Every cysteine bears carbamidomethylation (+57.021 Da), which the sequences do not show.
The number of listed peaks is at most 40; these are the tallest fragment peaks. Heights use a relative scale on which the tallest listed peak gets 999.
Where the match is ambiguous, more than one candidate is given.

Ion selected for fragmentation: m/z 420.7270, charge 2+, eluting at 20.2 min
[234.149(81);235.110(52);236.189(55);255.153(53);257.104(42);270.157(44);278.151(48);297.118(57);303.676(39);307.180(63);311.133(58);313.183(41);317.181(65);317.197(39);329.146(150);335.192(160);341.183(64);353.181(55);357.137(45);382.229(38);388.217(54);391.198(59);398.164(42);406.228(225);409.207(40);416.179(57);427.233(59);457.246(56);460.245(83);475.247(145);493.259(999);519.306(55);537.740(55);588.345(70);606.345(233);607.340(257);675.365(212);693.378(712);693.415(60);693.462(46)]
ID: FSISATSK [99%]
Formula: C37H61N9O13; Calculated monoisotopic mass: 839.4389 Da; Matched intensity: 61%; Observed mass: 839.439 Da; Order not fixed by the main ion series: T6-K8
Labelled peaks:
| m/z | ion |
|---|---|
| 335.192 | y3 |
| 406.228 | y4 |
| 493.259 | y5 |
| 606.345 | y6 |
| 303.676 | y6²⁺ |
| 693.378 | y7 |
| 235.110 | b2 |
| 317.181 | y3-H2O |
| 388.217 | y4-H2O |
| 475.247 | y5-H2O |
| 675.365 | y7-H2O |

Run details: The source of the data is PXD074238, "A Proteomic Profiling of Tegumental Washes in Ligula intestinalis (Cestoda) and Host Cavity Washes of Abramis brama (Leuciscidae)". Conditions of this sample: extract: PBS wash with protease inhibitors. Digested with trypsin. Spectra were acquired on timsTOF Pro.